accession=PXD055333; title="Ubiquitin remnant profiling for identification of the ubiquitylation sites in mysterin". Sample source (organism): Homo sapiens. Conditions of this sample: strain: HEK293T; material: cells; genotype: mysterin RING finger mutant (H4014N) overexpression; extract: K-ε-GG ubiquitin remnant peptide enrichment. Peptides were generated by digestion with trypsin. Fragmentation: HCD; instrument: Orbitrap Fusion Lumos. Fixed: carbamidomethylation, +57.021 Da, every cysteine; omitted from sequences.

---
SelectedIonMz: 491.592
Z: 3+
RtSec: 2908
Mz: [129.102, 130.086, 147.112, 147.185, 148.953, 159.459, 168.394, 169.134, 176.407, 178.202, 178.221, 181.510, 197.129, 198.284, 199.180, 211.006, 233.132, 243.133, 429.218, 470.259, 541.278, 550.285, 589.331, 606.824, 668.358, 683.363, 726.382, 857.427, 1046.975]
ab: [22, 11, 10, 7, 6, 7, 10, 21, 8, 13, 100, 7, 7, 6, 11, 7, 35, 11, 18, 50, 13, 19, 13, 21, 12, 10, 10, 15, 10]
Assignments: 147.112 -> y1 +K, 589.331 -> y4 +K[GG]EA, 726.382 -> y5 +H, 857.427 -> y6 +M, 429.218 -> y6++, 550.285 -> y8++ +EI, 606.824 -> y9++ +L, 129.102 -> y1-H2O, 130.086 -> y1-NH3, 541.278 -> y8-H2O++, 197.129 -> b2-CH4SO, 233.132 -> a2, 470.259 -> parent-CH4SO+++
Leading candidate: M[Oxidation]ILEIMHK[GG]EAK
Probability: 99%
Monoisotopic mass: 1471.7527 Da | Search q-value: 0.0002 | Source protein: Insulin-like growth factor 2 mRNA-binding protein 1 (IGF2BP1, Q9NZI8) | Organism: Homo sapiens | Residues the ladder does not order: M1-I2, E4-I5, K8-A10